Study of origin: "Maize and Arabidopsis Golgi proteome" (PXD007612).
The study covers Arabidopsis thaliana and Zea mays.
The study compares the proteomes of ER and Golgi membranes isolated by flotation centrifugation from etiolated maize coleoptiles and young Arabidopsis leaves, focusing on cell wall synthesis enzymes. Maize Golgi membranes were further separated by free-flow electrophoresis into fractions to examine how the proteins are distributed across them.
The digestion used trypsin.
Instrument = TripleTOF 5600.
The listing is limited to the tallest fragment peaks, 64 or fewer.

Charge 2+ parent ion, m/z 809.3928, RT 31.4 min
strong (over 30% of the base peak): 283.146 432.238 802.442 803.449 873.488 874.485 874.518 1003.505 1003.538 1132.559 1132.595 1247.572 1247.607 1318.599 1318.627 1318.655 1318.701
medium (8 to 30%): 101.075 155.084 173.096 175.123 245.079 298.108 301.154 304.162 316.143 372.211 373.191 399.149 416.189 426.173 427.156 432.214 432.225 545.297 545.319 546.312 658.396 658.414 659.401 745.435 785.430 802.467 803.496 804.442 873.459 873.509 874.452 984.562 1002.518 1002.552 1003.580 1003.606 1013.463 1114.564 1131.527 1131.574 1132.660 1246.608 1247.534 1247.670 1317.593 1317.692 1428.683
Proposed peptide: ATQADEEAGSLLQER
Estimated probability: 99%
Close rivals: none
Modifications: none
Formula: C65H108N20O28
Monoisotopic mass: 1616.7642 Da
Precursor error: +4.2 ppm
Bond coverage: 13 of 14
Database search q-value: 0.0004
Residues the ladder does not order: A1-T2
Peak labels: y7 = 802.44 | y8 = 873.49 | b3-H2O = 283.15 | y6 = 745.44 | y10-NH3 = 1114.56 | Imm-Q = 101.08 | y1 = 175.12 | y13-NH3 = 1428.68 | b3 = 301.15 | b2-H2O = 155.08 | y9 = 1002.52 | y12 = 1317.59 | y2 = 304.16 | y4 = 545.30 | y10 = 1131.57 | y3 = 432.23 | y5 = 658.40 | y11 = 1246.61 | y7-NH3 = 785.43 | b2 = 173.10